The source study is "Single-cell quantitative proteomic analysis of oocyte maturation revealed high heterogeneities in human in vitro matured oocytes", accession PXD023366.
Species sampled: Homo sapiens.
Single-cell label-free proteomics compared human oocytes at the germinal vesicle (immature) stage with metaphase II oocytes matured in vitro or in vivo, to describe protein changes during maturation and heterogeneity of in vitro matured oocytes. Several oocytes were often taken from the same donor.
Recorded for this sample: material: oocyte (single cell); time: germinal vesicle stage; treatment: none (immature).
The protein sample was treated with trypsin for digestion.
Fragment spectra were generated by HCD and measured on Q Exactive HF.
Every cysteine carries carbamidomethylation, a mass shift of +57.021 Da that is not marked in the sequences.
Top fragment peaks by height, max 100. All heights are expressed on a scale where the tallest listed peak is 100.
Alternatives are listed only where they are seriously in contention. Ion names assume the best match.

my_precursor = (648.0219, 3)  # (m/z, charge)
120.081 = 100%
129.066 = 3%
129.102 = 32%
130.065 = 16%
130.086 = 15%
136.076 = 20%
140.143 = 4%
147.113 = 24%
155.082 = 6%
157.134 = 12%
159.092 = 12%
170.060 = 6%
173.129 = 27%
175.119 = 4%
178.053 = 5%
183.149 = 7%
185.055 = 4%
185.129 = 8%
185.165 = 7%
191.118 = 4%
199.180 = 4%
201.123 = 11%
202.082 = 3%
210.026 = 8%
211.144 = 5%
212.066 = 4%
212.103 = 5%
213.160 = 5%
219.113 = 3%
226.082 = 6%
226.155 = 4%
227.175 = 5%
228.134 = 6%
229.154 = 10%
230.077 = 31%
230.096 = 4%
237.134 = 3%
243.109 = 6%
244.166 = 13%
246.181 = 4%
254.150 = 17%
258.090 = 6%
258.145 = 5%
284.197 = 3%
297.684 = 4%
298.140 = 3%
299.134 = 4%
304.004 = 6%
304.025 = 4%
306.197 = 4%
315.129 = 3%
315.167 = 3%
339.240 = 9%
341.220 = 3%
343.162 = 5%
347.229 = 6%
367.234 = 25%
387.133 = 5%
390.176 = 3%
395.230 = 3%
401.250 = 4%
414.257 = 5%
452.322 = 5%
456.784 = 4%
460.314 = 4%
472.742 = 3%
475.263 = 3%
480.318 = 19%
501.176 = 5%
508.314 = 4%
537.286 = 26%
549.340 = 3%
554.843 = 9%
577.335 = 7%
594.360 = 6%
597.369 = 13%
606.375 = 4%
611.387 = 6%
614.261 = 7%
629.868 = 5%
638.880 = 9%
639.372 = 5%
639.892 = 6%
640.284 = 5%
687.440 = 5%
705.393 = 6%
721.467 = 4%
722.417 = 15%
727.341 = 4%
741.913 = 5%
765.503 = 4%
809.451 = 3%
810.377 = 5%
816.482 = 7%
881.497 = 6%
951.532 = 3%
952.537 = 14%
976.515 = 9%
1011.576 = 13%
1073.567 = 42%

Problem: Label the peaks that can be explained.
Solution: y1 +K 147.11, y2 +V 246.18, y3 +T 347.23, y4 +L 460.31, y6 +NL 687.44, y7 +E 816.48, y8 +C 976.52, y9 +P 1073.57, y9^2 537.29, b2 +PG 155.08, b3 +V 254.15, b4 +L 367.23, b5 +L 480.32, b6 +N 594.36, b7 +Q 722.42, y1-H2O 129.10, y1-NH3 130.09, y2-NH3 229.15, b6-NH3 577.34, b7-NH3 705.39, a3 226.16, a4 339.24, a5 452.32, internal-LLN 341.22, internal-PCE 387.13, internal-NQF 390.18, internal-PCEN 501.18, internal-PCENL 614.26, internal-PCENLL 727.34, Imm-F 120.08

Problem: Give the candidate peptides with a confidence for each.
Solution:
- PGVLLNQFPCENLLTVK [very strong, 99%]

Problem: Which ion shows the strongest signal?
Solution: The annotation at m/z 120.081 is Imm-F, which stands for the immonium ion of phenylalanine.

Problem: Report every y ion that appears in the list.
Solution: y1, y2, y3, y4, y6, y7, y8 and y9.